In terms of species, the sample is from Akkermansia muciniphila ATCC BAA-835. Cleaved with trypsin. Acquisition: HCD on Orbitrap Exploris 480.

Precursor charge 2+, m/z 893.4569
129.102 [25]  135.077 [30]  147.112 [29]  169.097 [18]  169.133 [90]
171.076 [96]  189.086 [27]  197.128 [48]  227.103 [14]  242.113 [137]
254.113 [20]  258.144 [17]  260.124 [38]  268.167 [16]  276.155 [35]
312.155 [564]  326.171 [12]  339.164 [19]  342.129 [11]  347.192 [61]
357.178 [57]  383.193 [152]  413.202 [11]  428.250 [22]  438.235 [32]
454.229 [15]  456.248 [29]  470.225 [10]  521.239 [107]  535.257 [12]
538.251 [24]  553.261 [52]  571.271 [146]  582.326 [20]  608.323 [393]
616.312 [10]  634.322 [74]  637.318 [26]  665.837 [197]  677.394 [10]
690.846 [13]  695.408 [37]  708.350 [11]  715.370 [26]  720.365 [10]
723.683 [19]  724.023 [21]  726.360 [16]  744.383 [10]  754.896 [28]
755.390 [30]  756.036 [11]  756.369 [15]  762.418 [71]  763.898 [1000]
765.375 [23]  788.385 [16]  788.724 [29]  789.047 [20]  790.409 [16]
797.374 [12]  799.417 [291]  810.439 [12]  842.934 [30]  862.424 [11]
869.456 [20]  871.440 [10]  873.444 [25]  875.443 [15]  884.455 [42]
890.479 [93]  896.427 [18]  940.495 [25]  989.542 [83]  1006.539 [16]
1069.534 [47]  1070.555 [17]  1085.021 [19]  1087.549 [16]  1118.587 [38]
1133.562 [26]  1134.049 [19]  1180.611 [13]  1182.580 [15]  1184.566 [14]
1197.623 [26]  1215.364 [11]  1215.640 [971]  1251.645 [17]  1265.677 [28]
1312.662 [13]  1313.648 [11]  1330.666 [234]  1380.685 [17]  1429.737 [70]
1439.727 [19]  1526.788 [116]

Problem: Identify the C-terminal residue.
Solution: That is lysine (K).

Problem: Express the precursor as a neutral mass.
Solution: It is 1784.899 Da, since (m/z − 1.00728) × 2 gives that value.

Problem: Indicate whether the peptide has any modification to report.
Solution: Yes. Reportable: propionamide on C13.

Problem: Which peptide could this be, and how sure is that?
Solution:
  TSAPVDPEVQKLC[Propionamide]AEK | 90%

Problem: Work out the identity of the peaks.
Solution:
| m/z | ion |
|---|---|
| 763.898 | y13(2+) |
| 1215.640 | y10 |
| 312.155 | internal PVD |
| 608.323 | y10(2+) |
| 799.417 | y14(2+) |
| 1330.666 | y11 |
| 665.837 | y11(2+) |
| 383.193 | internal APVD |
| 571.271 | b6 |
| 242.113 | b3-H2O |
| 1526.788 | y13 |
| 521.239 | y4 |
| 171.076 | b2-H2O |
| 890.479 | y7 |
| 169.133 | internal PV-CO |
| 989.542 | y8 |
| 634.322 | y5 |
| 762.418 | y6 |
| 1429.737 | y12 |
| 347.192 | y3 |
| 357.178 | b4 |
| 553.261 | b6-H2O |
| 197.128 | internal PV |
| 884.455 | precursor-H2O(2+) |
| 260.124 | b3 |
| 1118.587 | y9 |
| 695.408 | internal PEVQKL |
| 276.155 | y2 |
| 438.235 | b5-H2O |
| 842.934 | y15(2+) |
| 755.390 | y13-NH3(2+) |
| 456.248 | b5 |
| 147.112 | y1 |
| 754.896 | y13-H2O(2+) |
| 1265.677 | b12 |
| 189.086 | b2 |
| 1197.623 | y10-H2O |
| 637.318 | internal PVDPEV |
| 715.370 | y12(2+) |
| 129.102 | y1-H2O |
| 873.444 | y7-NH3 |
| 538.251 | internal PVDPE |
| 428.250 | a5 |
| 582.326 | internal PEVQK |
| 1439.727 | b13 |
| 339.164 | b4-H2O |
| 896.427 | b9 |
| 169.097 | internal AP |
| 258.144 | y2-H2O |
| 790.409 | y14-H2O(2+) |
| 268.167 | internal APV |
| 454.229 | internal PEVQ |
| 227.103 | internal PE |
| 1312.662 | y11-H2O |
| 326.171 | internal PEV |
| 797.374 | b8 |
| 1313.648 | y11-NH3 |
| 342.129 | internal DPE |
| 616.312 | y5-H2O |
| 720.365 | b13(2+) |